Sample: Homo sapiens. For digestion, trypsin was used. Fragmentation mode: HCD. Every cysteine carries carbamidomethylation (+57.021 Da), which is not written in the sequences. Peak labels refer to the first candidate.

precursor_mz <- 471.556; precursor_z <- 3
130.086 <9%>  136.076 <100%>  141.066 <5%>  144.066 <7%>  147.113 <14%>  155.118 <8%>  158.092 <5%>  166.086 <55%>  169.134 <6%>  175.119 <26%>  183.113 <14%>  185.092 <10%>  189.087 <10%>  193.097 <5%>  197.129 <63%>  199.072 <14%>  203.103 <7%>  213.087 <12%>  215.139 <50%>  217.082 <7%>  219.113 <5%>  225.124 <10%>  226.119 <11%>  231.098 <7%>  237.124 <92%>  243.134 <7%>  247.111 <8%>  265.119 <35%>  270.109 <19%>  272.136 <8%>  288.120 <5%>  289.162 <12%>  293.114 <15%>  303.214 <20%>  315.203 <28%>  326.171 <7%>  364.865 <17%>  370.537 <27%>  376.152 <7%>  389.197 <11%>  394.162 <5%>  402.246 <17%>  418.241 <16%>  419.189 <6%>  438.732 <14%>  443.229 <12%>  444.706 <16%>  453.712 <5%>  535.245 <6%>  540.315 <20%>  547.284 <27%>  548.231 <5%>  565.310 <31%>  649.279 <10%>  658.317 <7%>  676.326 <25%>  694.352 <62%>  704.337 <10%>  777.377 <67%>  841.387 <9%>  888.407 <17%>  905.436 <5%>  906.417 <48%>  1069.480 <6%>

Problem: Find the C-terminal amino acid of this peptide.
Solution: Lysine [K].

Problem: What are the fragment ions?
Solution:
147.113	y1
303.214	y2
418.241	y3
547.284	y4
676.326	y5
777.377	y6
906.417	y7
453.712	y7++
1069.480	y8
535.245	y8++
243.134	b2
130.086	y1-NH3
658.317	y5-H2O
888.407	y7-H2O
444.706	y7-H2O++
225.124	b2-H2O
326.171	b3-H2O
215.139	a2
376.152	TYQ[Deamidated]-H2O internal
394.162	TYQ[Deamidated] internal
136.076	Imm-Y

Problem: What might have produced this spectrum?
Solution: ELTYQ[Deamidated]TEEDRK (very high, 99%)

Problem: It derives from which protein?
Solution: Myosin-2 (MYH2, Q9UKX2), residues 1855 to 1865; the same sequence is also encoded elsewhere (other genes: 4).